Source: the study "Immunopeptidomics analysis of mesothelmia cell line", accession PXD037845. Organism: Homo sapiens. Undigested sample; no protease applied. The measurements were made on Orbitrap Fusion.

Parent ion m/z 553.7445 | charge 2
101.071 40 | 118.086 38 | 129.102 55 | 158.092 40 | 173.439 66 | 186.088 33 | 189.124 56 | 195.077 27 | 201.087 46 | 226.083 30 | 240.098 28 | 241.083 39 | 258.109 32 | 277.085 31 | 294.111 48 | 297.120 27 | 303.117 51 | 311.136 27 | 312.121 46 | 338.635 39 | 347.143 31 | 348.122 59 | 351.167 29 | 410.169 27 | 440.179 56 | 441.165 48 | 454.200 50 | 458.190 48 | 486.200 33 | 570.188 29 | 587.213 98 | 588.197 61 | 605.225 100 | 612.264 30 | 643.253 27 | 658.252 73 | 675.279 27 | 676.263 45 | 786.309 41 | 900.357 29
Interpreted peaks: y1 = 118.086; y2 = 189.124; b2 = 258.109; b4 = 458.190; b5 = 605.225; b6 = 676.263; b2-H2O = 240.098; b2-NH3 = 241.083; b3-H2O = 311.136; b3-NH3 = 312.121; b4-H2O = 440.179; b4-NH3 = 441.165; b5-H2O = 587.213; b5-NH3 = 588.197; b6-CH4SO = 612.264; b6-H2O = 658.252; b7-H2O = 786.309; b8-H2O = 900.357; a1 = 101.071; internal NA-CO = 158.092; internal NA = 186.088; internal EA = 201.087; internal EM(ox) = 277.085; internal AEM(ox) = 348.122
Likeliest peptide: QEAEM(ox)AQNAV
Reliability: 99%
Calculated monoisotopic mass: 1105.4710 Da
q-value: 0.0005
Protein match: Catenin beta-1 (CTNNB1, P35222)
Residues: 476-485
Taxon: Homo sapiens
Measured neutral mass: 1105.474 Da
Order not shown by the fragments: Q1-E2, A3-E4, Q7-N8